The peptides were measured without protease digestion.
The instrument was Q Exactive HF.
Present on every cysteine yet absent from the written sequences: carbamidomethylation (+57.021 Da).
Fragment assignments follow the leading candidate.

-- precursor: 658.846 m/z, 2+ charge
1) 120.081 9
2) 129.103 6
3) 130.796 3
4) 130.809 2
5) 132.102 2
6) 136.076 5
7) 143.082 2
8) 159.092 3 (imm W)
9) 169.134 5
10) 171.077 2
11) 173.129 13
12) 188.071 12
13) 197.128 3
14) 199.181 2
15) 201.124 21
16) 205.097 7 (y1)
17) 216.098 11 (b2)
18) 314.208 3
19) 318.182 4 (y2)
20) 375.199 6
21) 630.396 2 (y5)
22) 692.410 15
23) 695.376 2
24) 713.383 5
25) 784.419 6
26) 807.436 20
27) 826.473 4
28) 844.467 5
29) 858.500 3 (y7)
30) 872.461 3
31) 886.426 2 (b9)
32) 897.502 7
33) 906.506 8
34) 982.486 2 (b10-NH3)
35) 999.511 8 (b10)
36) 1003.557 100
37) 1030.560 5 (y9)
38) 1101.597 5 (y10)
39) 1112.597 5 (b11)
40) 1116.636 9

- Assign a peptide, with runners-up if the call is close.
  NTAGDDLAKLLW - confident, 99%
Likely also present: SLLPVDIRQYL (2+), giving 132.102 [y1] | 201.124 [b2] | 314.208 [b3] | 692.410 [y5] | 807.436 [y6] | 906.506 [y7] | 1003.557 [y8] | 1116.636 [y9]